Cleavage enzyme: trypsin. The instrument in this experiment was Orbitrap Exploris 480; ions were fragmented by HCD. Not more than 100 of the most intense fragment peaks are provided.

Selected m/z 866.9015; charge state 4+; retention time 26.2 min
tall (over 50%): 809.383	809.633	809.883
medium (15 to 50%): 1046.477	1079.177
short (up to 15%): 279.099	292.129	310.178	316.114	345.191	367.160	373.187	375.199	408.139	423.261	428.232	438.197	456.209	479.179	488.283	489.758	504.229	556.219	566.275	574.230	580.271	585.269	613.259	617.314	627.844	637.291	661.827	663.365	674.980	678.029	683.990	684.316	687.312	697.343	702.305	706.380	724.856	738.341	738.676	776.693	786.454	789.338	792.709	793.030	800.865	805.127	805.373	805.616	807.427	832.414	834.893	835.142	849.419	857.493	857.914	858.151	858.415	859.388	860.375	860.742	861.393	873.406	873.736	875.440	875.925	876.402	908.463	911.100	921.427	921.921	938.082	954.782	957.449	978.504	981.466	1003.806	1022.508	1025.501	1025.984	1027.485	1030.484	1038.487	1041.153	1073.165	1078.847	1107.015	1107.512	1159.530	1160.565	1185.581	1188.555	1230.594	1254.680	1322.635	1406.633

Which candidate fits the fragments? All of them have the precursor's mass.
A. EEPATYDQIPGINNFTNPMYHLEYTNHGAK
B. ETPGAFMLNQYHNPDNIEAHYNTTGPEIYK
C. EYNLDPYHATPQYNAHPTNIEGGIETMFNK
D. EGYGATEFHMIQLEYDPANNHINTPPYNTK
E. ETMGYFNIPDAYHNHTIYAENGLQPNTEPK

Choice B (ETPGAFMLNQYHNPDNIEAHYNTTGPEIYK). Match counts for b and y ions: 0 for A, 26 for B, 0 for C, 1 for D and 1 for E.

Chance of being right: 99%
Assigned peaks: 292.129 is int(QY), 310.178 is y2, 367.160 is b4-H2O, 373.187 is int(PGAF), 423.261 is y3, 438.197 is b5-H2O, 456.209 is b5, 504.229 is int(PGAFM), 585.269 is b6-H2O, 617.314 is int(PGAFML), 661.827 is y11++, 697.343 is y12++, 706.380 is y6, 738.341 is y19+++, 738.676 is y19+++ isotope, 792.709 is y20+++, 800.865 is b14++, 807.427 is y7, 809.383 is y28++++, 809.633 is y28++++ isotope, 809.883 is y14-NH3++, 873.406 is y22+++, 873.736 is y22+++ isotope, 875.440 is y15++, 908.463 is y8, 911.100 is y23+++, 954.782 is y24+++, 981.466 is y17++, 1003.806 is y25+++, 1022.508 is y9, 1027.485 is y26+++, 1038.487 is y18++, 1046.477 is y27+++, 1078.847 is y28+++, 1079.177 is y28+++ isotope, 1107.015 is y19++, 1107.512 is y19++ isotope, 1185.581 is y10, 1188.555 is y20++, 1322.635 is y11